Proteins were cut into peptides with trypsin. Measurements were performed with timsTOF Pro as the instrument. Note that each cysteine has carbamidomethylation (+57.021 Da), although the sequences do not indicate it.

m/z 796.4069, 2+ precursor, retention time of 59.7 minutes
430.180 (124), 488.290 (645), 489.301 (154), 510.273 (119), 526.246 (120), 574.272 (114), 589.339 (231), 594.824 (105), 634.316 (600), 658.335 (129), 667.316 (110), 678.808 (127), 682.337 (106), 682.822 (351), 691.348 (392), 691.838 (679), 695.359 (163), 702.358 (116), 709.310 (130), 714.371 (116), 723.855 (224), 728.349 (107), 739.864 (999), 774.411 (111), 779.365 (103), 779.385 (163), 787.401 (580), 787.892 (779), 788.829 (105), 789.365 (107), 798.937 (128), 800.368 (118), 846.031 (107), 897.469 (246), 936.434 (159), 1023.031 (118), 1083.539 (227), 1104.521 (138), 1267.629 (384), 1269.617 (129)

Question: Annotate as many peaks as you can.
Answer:
- y(4), 488.290
- y(5) +T, 589.339
- y(8) +GNH, 897.469
- y(9) +W, 1083.539
- y(11) +PS, 1267.629
- y(11)++, 634.316
- y(12)++ +N, 691.348
- y(13)++ +P, 739.864
- b(6), 695.359
- b(10), 1104.521
- y(12)-H2O++, 682.337
- y(12)-NH3++, 682.822
- p-H2O++, 787.401
- p-NH3++, 787.892

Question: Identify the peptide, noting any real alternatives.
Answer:
1. LPNPSWGNHTPIMK [99%]

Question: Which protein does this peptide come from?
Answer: Aspartate aminotransferase (EDS130_LOCUS20877, A0A814QF44, Adineta ricciae), residues 183 to 196; number of other genes with the same peptide: 8.

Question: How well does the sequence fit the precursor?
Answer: The computed m/z is 796.4061; the error is therefore +1.0 ppm.

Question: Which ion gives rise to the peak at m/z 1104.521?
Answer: Assignment for m/z 1104.521: b(10), i.e. the first 10 residues (LPNPSWGNHT), charge 1+.

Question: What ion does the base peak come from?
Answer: The ion observed at m/z 739.864 is y(13)++. It represents the last 13 residues (PNPSWGNHTPIMK), charge 2+.